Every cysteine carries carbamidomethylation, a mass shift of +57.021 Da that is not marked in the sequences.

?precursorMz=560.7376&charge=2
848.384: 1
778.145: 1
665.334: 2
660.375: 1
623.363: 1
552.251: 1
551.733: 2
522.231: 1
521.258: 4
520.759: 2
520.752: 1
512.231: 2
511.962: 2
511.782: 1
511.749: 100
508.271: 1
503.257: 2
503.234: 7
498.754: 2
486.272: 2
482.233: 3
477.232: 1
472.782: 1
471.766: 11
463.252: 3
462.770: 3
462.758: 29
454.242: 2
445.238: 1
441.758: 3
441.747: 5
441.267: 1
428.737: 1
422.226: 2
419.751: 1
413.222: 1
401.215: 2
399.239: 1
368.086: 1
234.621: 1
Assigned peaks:
477.232	y7²⁺
399.239	y3-H2O
486.272	y4-H3PO4
848.384	b7-H3PO4
511.749	precursor-H3PO4²⁺
551.733	precursor-H2O²⁺
Candidates:
1) S[Phospho]RGRS[Phospho]LER	very likely
Modified residues: phosphorylation on S1 and phosphorylation on S5
Calculated mass: 1119.4587 Da
Error: +1.7 ppm
Explained intensity: 51%
Bonds covered: 1 of 7
Protein match: Tight junction protein 2 (TJP2, Q9UDY2)
Taxon: Homo sapiens
Measured neutral mass: 1119.461 Da
Stretches of unproven order: R2-R8

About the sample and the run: Sample origin: Homo sapiens. Experimental condition: strain: HEK293T; material: cell lysate; extract: TiO2 phosphopeptide enrichment. Proteins were cut into peptides with trypsin.